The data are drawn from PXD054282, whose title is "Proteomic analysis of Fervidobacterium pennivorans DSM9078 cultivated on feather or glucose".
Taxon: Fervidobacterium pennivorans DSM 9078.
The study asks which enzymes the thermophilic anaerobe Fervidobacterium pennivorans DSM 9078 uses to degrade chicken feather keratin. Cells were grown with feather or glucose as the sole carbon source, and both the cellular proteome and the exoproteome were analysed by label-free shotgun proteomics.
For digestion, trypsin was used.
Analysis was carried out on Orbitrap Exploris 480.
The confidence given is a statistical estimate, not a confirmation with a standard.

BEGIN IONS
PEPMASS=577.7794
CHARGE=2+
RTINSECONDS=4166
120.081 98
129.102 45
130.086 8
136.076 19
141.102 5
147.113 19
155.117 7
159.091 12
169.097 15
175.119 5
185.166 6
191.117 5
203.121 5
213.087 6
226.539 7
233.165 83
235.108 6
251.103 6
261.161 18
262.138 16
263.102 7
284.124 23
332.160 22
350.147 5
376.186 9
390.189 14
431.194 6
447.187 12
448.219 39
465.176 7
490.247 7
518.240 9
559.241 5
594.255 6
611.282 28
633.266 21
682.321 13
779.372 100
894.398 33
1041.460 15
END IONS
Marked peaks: {"147.11": "y1", "262.14": "y2", "448.22": "y3", "611.28": "y4", "682.32": "y5", "779.37": "y6", "390.19": "y6 2+", "894.40": "y7", "1041.46": "y8", "261.16": "b2", "376.19": "b3", "129.10": "y1-H2O", "130.09": "y1-NH3", "431.19": "y3-NH3", "594.26": "y4-NH3", "233.17": "a2", "141.10": "PA-CO internal", "169.10": "PA internal", "213.09": "DP internal", "235.11": "AY internal", "263.10": "FD internal", "284.12": "DPA internal", "332.16": "PAY internal", "350.15": "YW internal", "447.19": "DPAY internal", "465.18": "YWD internal", "518.24": "PAYW internal", "633.27": "PAYWD internal", "120.08": "immonium F", "136.08": "immonium Y", "159.09": "immonium W"}
Possible peptides:
- IFDPAYWDK [confident]
Modifications: none
Theoretical neutral mass: 1153.5444 Da
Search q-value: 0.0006
Protein's organism: Fervidobacterium pennivorans
Stretches of unproven order: none